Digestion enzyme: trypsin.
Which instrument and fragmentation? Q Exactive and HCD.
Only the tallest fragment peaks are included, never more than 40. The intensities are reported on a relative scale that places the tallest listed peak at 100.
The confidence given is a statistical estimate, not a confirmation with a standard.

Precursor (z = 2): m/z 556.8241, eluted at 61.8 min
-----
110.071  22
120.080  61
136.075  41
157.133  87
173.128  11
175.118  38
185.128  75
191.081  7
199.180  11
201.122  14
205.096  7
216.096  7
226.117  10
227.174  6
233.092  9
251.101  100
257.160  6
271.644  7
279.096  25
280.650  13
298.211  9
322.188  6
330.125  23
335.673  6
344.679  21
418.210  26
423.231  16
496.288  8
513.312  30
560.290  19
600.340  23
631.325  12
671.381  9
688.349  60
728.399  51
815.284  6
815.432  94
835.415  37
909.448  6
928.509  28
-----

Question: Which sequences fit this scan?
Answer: ALLSGASPQLR (near certain, 99%)

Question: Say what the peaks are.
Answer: 157.133 [a2], 173.128 [internal LS-28], 175.118 [y1], 185.128 [b2], 199.180 [internal LL-28], 201.122 [internal LS], 216.096 [internal SGA], 226.117 [internal PQ], 227.174 [internal LL], 298.211 [b3], 496.288 [y4-17], 600.340 [b7], 671.381 [y6], 728.399 [y7], 815.432 [y8], 928.509 [y9]

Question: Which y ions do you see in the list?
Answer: y1, y6, y7, y8 and y9.

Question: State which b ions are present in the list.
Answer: b2, b3 and b7.

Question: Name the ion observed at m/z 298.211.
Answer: m/z 298.211 is assigned as b3, that is, the first 3 residues (ALL), charge 1+.

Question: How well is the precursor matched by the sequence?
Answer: The calculated m/z comes out at 556.8248, for an error of -1.2 ppm.